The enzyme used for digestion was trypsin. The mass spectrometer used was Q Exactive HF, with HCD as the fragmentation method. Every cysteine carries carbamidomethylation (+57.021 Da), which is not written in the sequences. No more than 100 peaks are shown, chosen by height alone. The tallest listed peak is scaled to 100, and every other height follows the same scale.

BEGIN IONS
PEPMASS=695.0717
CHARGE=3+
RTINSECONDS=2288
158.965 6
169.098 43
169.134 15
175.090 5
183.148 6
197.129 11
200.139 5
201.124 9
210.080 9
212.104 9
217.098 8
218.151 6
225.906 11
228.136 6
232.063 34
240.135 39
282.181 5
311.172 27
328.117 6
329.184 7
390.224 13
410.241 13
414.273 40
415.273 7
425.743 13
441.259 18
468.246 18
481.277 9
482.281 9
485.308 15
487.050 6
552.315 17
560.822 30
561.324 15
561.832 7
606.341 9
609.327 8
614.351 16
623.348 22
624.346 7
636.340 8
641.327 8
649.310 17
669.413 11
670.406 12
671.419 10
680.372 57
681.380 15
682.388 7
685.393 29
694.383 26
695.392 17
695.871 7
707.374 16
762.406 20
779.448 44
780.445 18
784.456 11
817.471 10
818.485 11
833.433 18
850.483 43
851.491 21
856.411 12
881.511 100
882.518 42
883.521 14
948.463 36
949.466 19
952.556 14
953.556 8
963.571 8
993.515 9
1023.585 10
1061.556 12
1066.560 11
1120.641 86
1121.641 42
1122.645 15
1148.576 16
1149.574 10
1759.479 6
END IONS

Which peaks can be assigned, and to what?
y2 (218.151), y4 (414.273), y5 (485.308), y6 (614.351), y7 (685.393), y8 (784.456), y9 (881.511), y9++ (441.259), y10 (952.556), y11 (1023.585), y12 (1120.641), y12++ (560.822), b2 (212.104), b3 (311.172), b4 (410.241), b5 (481.277), b6 (552.315), b7 (623.348), b8 (680.372), b9 (779.448), b10 (850.483), b11 (963.571), y2-H2O (200.139), y2-NH3 (201.124), b9-NH3 (762.406), int. PA (169.098), int. PV-CO (169.134), int. PV (197.129), int. AGV (228.136), int. PAA (240.135), int. ALP (282.181), int. PVAEA (468.246), y4 iso1 (415.273), y12++ iso1 (561.324), b7 iso1 (624.346), b8 iso1 (681.380), b8 iso2 (682.388), b9 iso1 (780.445), b10 iso1 (851.491), y9 iso1 (882.518), y9 iso2 (883.521), y10 iso1 (953.556), y12 iso1 (1121.641), y12 iso2 (1122.645)

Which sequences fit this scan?
NPVVAAAGVALPAAPVAEAPVAK
Chance of being right: 0.99

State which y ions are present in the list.
y2, y4, y5, y6, y7, y8, y9, y10, y11 and y12.

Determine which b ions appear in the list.
b2, b3, b4, b5, b6, b7, b8, b9, b10 and b11.

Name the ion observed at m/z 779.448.
m/z 779.448, ion b9, the first 9 residues (NPVVAAAGV), charge 1+.